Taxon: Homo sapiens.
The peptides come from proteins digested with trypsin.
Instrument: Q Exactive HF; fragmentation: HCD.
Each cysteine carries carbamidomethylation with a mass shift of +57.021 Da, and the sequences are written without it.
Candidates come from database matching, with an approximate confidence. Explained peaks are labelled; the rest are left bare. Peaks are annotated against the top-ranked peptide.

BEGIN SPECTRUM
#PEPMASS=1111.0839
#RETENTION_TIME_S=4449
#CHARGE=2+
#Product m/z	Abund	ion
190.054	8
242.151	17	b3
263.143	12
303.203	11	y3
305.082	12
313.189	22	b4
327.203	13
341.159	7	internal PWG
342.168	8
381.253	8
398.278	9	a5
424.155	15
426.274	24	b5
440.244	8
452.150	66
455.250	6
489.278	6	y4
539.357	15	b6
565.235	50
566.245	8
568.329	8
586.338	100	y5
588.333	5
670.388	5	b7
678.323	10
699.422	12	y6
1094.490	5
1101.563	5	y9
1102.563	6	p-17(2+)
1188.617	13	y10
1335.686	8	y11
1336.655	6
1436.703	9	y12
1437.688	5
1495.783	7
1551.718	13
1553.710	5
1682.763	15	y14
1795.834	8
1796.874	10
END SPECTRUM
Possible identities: {"AAVALLMDTFSCELLPWGVK": "99%"}
Calculated monoisotopic mass: 2220.1323 Da
Error: +9.4 ppm
Share of listed intensity explained: 49%
Cleavages seen: 13 of 19
Residues whose order the peaks leave open: A1-V3, C12-L14, G18-K20